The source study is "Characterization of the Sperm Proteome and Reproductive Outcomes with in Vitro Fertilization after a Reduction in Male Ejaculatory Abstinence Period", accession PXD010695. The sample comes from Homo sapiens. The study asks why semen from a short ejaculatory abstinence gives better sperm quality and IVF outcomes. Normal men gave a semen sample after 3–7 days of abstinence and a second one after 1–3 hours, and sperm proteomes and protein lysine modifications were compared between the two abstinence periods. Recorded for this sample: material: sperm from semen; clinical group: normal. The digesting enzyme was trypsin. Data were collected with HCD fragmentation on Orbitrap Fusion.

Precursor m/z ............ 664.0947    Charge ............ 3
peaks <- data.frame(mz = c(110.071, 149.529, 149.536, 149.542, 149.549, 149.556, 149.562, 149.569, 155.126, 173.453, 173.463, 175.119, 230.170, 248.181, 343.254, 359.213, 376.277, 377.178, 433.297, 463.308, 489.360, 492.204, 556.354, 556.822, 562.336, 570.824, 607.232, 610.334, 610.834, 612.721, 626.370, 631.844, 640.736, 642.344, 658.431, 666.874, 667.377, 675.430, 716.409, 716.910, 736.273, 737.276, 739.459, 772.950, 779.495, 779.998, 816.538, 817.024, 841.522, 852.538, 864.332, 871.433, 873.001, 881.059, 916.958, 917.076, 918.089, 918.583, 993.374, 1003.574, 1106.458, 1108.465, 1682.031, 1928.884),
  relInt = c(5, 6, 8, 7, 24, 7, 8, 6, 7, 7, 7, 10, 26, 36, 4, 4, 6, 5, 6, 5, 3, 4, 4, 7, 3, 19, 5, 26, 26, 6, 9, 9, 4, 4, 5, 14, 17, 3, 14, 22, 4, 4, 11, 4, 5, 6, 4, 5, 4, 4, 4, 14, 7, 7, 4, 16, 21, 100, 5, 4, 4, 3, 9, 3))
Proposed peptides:
1. (+229.16)-EIK(+229.16)EK(+229.16)LEGK(+229.16), 0.90
Mods: a TMT 6/10/11-plex tag on the N-terminus, a TMT 6/10/11-plex tag on K3, a TMT 6/10/11-plex tag on K5 and a TMT 6/10/11-plex tag on K9
Elemental formula: C79[13C]16H164N16[15N]4O24
Monoisotopic mass: 1989.2646 Da
Precursor mass error: -1.1 ppm
Explained intensity: 10%
Backbone bonds with an ion: 5 of 8
Protein: A-kinase anchor protein 4 (AKAP4, Q5JQC9)
Protein positions: 235-243
Order not shown by the fragments: I2-K5
Fragment assignments: y1 +K(+229.16) (376.277), y2 +G (433.297), y3 +E (562.336), y4 +L (675.430), y8^2+ (816.538), b1 +(+229.16)-E (359.213), b5^2+ (658.431), b7^2+ +LE (779.495), whole tag (230.170), b7^2+ iso1 (779.998)